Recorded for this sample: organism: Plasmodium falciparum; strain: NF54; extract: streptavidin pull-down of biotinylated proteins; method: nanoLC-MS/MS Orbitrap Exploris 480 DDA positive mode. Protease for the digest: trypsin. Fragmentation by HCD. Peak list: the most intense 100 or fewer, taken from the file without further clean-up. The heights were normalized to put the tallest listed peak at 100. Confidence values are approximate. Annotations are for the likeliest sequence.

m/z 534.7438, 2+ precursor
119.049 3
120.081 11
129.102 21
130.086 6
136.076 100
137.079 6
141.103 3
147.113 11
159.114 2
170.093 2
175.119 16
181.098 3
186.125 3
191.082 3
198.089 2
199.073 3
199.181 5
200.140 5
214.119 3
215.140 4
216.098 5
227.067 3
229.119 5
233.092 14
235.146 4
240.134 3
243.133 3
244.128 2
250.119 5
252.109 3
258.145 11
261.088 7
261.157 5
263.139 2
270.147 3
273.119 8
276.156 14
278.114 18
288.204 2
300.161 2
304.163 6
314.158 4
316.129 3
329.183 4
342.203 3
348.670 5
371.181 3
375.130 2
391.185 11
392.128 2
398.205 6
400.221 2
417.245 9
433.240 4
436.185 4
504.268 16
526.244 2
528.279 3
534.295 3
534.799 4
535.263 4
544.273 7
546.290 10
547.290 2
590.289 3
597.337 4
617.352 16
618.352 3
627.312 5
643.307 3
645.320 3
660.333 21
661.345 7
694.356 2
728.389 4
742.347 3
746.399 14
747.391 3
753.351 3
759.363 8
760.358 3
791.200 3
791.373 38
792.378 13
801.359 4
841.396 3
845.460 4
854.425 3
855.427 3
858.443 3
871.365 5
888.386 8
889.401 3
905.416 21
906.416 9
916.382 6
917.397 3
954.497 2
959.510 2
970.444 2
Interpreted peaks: 136.076 -> Imm-Y; 791.373 -> y6+; 905.416 -> y7+; 660.333 -> y5+; 278.114 -> b2+; 175.119 -> y1+; 792.378 -> y6+ isotope; 546.290 -> y4+; 906.416 -> y7+ isotope; 417.245 -> y3+; 888.386 -> y7-NH3+; 261.088 -> b2-NH3+; 137.079 -> Imm-Y isotope; 304.163 -> y2+; 250.119 -> a2+; 215.140 -> int. EL-CO; 243.133 -> int. EL; 643.307 -> y5-NH3+; 528.279 -> y4-H2O+; 547.290 -> y4+ isotope; 400.221 -> y3-NH3+; 392.128 -> b3-NH3+
Peptide matches:
  YNMNELER	99%
Modifications: none | Calculated monoisotopic mass: 1067.4706 Da | Bond coverage: 7 of 7 | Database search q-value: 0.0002 | Measured neutral mass: 1067.473 Da | Stretches of unproven order: none
Probably mixed in: KAESQTNVEILDEK/3 at m/z 535.28, with 147.113 -> y1+; 200.140 -> b2+; 276.156 -> y2+; 329.183 -> b3+; 391.185 -> y3+; 504.268 -> y4+; 544.273 -> b5+; 617.352 -> y5+; 645.320 -> b6+; 746.399 -> y6+; 759.363 -> b7+; 845.460 -> y7+; 959.510 -> y8+